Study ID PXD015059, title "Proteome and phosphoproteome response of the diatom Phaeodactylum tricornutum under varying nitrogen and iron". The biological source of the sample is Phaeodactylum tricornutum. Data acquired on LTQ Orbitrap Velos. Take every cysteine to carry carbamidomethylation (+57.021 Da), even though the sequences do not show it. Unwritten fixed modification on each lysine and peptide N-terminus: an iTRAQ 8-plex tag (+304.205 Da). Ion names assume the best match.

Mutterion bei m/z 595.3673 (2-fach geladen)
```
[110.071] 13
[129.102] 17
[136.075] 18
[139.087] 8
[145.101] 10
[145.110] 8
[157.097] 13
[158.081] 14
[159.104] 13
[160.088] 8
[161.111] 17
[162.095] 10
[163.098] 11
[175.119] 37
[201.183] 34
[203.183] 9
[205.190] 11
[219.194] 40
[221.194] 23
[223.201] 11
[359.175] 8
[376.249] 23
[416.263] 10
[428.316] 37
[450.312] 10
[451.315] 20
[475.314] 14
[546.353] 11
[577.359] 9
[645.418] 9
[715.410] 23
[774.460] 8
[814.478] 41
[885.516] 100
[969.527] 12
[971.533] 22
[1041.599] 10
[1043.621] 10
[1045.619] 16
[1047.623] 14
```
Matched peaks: 175.119 [y1+]; 416.263 [y3+]; 715.410 [y6+]; 814.478 [y7+]; 376.249 [b1+]; 475.314 [b2+]; 546.353 [b3+]; 645.418 [b4+]; 774.460 [b5+]
Possible sequences:
#1 AVAVEQLR, near certain
Molecular formula: C45[13C]7H92N15[15N]O15
Error: +5.6 ppm
Explained intensity: 24%
Bonds covered: 6 of 7
Measured neutral mass: 1188.720 Da
Residues whose order the peaks leave open: Q6-L7